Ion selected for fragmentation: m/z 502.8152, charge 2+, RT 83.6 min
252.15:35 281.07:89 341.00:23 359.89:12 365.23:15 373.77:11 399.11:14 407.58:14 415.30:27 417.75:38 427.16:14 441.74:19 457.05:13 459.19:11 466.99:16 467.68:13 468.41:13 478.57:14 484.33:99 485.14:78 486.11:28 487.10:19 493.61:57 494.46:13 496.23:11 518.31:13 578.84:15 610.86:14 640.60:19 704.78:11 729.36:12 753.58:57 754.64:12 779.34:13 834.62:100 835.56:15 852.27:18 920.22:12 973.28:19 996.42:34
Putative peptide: AVDLQILPK(+8) 99%
Calculated monoisotopic mass: 1003.6157 Da; Mass error: +0.1 ppm; Share of listed intensity explained: 35%; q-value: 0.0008; Measured neutral mass: 1003.616 Da
Fragment matches: y2 252.15; y3 365.23; y4 478.57; y7 834.62; y7^2 417.75; y8^2 467.68; b6 640.60; b7 753.58; precursor-18^2 493.61; b7 13C 754.64; y7 13C 835.56

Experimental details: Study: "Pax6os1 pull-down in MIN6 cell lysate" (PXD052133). The sample analysed here came from Mus musculus. RNA pull-down to identify proteins binding the lncRNA Pax6os1 in the mouse insulinoma beta cell line MIN6. In vitro transcribed aptamer-tagged Pax6os1 or a control Slc16a1 3' UTR RNA was incubated with heavy or light SILAC-labelled MIN6 lysates respectively, and the eluates were mixed and analysed in two replicate sets. Recorded for this sample: strain: MIN6; material: cell lysate; treatment: RNA pull-down; bait: Pax6os1 (heavy) mixed with Slc16a1 3' UTR control (light). The proteins had been digested by trypsin. For these measurements the instrument was Orbitrap Fusion and fragmentation was done by CID. Low-resolution MS/MS; allow 0.5 m/z on fragment masses.